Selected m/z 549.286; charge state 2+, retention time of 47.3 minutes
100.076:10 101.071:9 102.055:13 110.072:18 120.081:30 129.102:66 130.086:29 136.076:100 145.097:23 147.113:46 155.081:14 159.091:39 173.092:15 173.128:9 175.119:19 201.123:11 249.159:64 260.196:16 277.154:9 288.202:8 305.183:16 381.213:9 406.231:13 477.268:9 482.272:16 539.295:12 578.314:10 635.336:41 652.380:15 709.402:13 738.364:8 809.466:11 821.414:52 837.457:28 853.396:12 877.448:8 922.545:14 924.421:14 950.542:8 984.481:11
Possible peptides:
1. IYWGTATTGK	99%
Modifications: none
Chemical formula: C51H76N12O15
Calculated monoisotopic mass: 1096.5553 Da
Matched intensity: 64%
Bonds covered: 8 of 9
Protein match: Tyrosine--tRNA ligase, cytoplasmic (YARS1, P54577)
Residues: 38-47
Taxon: Homo sapiens
Order not fixed by the main ion series: T8-G9
Peak labels:
100.076 10 n/a
101.071 9 n/a
102.055 13 n/a
110.072 18 n/a
120.081 30 n/a
129.102 66 y1-H2O
130.086 29 y1-NH3
136.076 100 Imm-Y
145.097 23 internal TA-CO
147.113 46 y1
155.081 14 internal TA-H2O
159.091 39 Imm-W
173.092 15 internal TA
173.128 9 n/a
175.119 19 n/a
201.123 11 n/a
249.159 64 a2
260.196 16 n/a
277.154 9 b2
288.202 8 n/a
305.183 16 y3
381.213 9 n/a
406.231 13 y4
477.268 9 y5
482.272 16 n/a
539.295 12 n/a
578.314 10 y6
635.336 41 y7
652.380 15 n/a
709.402 13 n/a
738.364 8 n/a
809.466 11 n/a
821.414 52 y8
837.457 28 n/a
853.396 12 n/a
877.448 8 n/a
922.545 14 n/a
924.421 14 n/a
950.542 8 n/a
984.481 11 y9

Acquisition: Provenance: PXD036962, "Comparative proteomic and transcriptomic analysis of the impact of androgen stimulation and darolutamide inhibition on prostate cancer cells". Organism(s): Homo sapiens. Recorded for this sample: strain: VCaP; material: prostate cancer cell line. Digestion enzyme: trypsin. How were the spectra acquired? On Q Exactive Plus, using HCD.